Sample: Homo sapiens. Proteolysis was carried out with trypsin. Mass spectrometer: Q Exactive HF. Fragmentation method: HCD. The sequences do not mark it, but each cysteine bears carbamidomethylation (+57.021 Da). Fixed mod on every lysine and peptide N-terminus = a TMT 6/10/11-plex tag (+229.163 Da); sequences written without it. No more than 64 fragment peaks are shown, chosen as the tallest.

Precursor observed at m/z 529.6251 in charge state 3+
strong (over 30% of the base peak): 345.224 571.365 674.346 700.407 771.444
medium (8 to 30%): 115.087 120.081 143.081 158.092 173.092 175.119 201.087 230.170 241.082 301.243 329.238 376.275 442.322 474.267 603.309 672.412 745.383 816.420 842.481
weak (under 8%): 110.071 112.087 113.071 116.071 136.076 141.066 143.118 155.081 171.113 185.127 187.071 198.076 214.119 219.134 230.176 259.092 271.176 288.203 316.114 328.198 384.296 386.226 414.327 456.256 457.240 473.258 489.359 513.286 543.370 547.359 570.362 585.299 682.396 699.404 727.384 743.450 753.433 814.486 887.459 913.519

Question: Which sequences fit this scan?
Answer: VLEEAAAAEEGLR, probability 99%

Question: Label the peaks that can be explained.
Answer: [(112.087, "immonium R-NH3"), (115.087, "internal-AA-CO"), (143.081, "internal-AA"), (143.118, "internal-GL-CO"), (158.092, "y1-NH3"), (171.113, "internal-GL"), (173.092, "internal-EA-CO"), (175.119, "y1"), (187.071, "internal-EG"), (201.087, "internal-EA"), (214.119, "internal-AAA"), (230.170, "cleaved tag"), (241.082, "internal-EE-H2O"), (259.092, "internal-EE"), (271.176, "y2-NH3"), (288.203, "y2"), (301.243, "a1"), (316.114, "internal-EEG"), (328.198, "y3-NH3"), (329.238, "b1"), (345.224, "y3"), (414.327, "a2"), (442.322, "b2"), (456.256, "y4-H2O"), (457.240, "y4-NH3"), (474.267, "y4"), (543.370, "a3"), (571.365, "b3"), (585.299, "y5-H2O"), (603.309, "y5"), (672.412, "a4"), (674.346, "y6"), (682.396, "b4-H2O"), (700.407, "b4"), (743.450, "a5"), (745.383, "y7"), (753.433, "b5-H2O"), (771.444, "b5"), (814.486, "a6"), (816.420, "y8"), (842.481, "b6"), (887.459, "y9"), (913.519, "b7")]